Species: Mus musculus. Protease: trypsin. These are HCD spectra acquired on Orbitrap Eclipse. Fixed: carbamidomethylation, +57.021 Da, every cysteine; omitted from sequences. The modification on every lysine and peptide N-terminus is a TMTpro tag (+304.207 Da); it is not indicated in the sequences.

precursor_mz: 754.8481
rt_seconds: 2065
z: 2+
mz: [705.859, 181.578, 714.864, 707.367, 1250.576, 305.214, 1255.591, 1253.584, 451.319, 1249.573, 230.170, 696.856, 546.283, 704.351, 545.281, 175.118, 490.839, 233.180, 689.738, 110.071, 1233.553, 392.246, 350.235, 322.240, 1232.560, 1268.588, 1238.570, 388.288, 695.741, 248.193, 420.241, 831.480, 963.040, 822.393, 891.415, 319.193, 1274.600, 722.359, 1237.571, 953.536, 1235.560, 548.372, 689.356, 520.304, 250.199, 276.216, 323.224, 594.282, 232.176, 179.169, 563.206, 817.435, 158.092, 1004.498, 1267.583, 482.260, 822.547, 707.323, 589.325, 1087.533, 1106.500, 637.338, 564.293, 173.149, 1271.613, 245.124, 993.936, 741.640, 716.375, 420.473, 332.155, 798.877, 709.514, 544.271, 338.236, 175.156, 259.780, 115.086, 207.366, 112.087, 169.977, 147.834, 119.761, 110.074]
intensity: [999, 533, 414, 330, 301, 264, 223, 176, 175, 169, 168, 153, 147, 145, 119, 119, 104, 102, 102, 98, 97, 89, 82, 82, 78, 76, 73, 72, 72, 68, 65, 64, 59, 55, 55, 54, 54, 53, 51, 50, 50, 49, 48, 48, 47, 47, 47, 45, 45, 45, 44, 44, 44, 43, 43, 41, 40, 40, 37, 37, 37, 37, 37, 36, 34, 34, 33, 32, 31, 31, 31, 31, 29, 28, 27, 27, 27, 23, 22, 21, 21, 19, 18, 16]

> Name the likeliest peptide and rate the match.
1. SQS(ph)DLSSASSR (prob. 99%)

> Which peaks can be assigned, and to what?
y1 = 175.12; y6 = 594.28; y7 = 707.37; y8 = 822.39; b1 = 392.25; b2 = 520.30; y1-NH3 = 158.09; y2-NH3 = 245.12; y3-NH3 = 332.16; y7-H2O = 689.36; y9-H3PO4 = 891.42; b3-H3PO4 = 589.33; b4-H3PO4 = 704.35; b5-H3PO4 = 817.44; p-H3PO4^2+ = 705.86; Imm-R-NH3 = 112.09; intact tag = 305.21